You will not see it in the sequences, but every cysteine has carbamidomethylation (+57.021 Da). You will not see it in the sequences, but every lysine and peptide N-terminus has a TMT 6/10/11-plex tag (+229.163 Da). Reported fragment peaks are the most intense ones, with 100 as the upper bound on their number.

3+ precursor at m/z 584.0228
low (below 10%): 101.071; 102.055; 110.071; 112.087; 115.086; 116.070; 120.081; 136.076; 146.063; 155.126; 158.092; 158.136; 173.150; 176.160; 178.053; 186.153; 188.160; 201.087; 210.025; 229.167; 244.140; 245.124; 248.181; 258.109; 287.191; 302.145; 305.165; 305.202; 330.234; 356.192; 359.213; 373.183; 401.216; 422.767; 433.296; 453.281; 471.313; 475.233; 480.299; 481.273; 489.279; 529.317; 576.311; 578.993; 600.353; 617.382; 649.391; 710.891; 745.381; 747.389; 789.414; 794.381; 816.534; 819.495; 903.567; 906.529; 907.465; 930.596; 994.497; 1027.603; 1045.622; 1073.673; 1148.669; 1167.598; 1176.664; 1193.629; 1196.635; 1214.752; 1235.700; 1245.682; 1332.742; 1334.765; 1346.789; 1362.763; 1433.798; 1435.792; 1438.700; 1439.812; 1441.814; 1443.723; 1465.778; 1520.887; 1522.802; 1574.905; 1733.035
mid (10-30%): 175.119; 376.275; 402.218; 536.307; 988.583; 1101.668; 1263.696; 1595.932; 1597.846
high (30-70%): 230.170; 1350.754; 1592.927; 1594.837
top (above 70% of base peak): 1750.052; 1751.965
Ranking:
#1 EKQSGLLCK [90%]
Theoretical neutral mass: 1749.0427 Da; Cleavages seen: 7 of 8; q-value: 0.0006; Source protein: Terminal uridylyltransferase 7 (TUT7, Q5VYS8); Position in protein: 400-408; Taxon: Homo sapiens; Order not fixed by the main ion series: K2-Q3
Identified fragments: 376.275 [y1]; 536.307 [y2]; 649.391 [y3]; 819.495 [y5]; 906.529 [y6]; 359.213 [b1]; 422.767 [b3^2]; 988.583 [b5]; 1101.668 [b6]; 1214.752 [b7]; 816.534 [a3]; 1073.673 [a6]; 1750.052 [prec]; 101.071 [immonium Q]; 102.055 [immonium E]; 230.170 [intact tag]

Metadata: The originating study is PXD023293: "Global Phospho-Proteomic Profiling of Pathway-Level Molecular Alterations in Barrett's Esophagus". Organism: Homo sapiens. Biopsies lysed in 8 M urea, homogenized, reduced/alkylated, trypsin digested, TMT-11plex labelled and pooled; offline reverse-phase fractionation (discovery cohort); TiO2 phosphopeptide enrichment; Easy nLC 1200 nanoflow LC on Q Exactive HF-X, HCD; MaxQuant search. Sample conditions: material: esophageal biopsy; multiplexed: Barrett's esophagus, paired adjacent normal and non-Barrett's control biopsies. Enzyme used for proteolysis: trypsin. Instrument for these spectra: Q Exactive HF-X. Note that fragments of known charge are reported as if singly charged.